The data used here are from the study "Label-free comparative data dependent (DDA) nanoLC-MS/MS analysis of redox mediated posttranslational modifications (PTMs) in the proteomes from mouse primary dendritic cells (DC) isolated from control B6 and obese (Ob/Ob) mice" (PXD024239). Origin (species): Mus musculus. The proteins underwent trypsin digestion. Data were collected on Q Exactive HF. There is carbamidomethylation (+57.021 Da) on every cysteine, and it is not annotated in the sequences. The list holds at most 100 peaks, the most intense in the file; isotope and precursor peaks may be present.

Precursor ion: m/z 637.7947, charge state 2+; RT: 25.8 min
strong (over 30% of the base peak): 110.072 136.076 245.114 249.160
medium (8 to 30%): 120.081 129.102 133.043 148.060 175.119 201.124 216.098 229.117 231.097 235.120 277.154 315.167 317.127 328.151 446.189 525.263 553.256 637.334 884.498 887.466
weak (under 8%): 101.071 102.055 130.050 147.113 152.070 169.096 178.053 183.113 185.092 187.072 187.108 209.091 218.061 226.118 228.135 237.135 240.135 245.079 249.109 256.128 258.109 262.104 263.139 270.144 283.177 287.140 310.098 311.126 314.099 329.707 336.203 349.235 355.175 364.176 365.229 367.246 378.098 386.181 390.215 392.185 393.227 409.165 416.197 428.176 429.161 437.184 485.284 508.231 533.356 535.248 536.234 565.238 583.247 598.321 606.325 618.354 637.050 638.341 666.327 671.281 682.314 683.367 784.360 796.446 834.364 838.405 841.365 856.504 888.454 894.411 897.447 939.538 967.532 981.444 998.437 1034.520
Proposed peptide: YICGVVHPSNE [90%]
PTMs: only the fixed ones; Calculated monoisotopic mass: 1273.5761 Da; Share of listed intensity explained: 41%; Bonds covered: 7 of 10; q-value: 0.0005; Protein: Integrator complex subunit 3 (Ints3, Q7TPD0); Protein positions: 351-361; Precursor neutral mass: 1273.575 Da; Cleavage: one end was not made by the enzyme
Fragment annotation:
136.076,immonium Y
249.160,a2
110.072,immonium H
446.189,y4
148.060,y1
317.127,internal CGV
133.043,immonium C(cam)
277.154,b2
565.238,y5-H2O
393.227,internal GVVH
130.050,y1-H2O
998.437,y9
102.055,immonium E
262.104,y2
838.405,y8
583.247,y5
416.197,internal CGVV
245.079,y2-NH3
682.314,y6
437.184,b3
429.161,y4-NH3
336.203,internal VVH
428.176,y4-H2O